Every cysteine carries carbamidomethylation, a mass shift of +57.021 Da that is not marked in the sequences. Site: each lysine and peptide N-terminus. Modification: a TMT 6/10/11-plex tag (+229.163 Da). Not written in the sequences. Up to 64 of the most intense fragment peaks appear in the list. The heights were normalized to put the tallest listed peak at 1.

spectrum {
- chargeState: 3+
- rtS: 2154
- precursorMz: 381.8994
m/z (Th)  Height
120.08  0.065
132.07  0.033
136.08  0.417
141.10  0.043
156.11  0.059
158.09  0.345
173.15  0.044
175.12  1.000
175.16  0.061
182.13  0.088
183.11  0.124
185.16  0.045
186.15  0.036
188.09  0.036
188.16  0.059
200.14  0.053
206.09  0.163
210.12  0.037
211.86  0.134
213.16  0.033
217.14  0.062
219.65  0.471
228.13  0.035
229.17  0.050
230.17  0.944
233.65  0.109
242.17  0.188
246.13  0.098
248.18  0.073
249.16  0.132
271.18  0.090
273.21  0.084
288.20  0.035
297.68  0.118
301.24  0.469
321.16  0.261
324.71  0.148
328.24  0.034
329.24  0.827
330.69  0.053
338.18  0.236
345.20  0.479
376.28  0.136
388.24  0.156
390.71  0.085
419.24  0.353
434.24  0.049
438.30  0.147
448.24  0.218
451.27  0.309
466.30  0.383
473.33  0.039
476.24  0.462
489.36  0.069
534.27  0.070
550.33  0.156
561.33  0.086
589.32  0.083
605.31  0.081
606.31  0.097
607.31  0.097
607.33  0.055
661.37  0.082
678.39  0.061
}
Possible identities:
1. VHQVLYR	confident, 99%
Mods: only the fixed ones
Precursor mass error: +0.0 ppm
Explained intensity: 55%
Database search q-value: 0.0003
Protein match: Thiosulfate sulfurtransferase (Tst, P52196)
Organism: Mus musculus
Measured neutral mass: 1142.676 Da
Residues the ladder does not order: none
Identified fragments: y1 175.12 | cleaved tag 230.17 | b1 329.24 | a1 301.24 | immonium Y 136.08 | b2 466.30 | y1-NH3 158.09 | y3 451.27 | y2-NH3 321.16 | y2 338.18 | y4 550.33 | a2 438.30 | b3++ 297.68 | b2++ 233.65 | y5-NH3 661.37 | y5 678.39 | int. QV-CO 200.14 | y3-NH3 434.24 | int. VL-CO 185.16 | int. QV 228.13 | int. VL 213.16

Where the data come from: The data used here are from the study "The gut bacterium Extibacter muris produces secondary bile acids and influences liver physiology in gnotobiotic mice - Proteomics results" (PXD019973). The specimen is from Mus musculus. The digest was prepared with trypsin. Recorded on Q Exactive HF.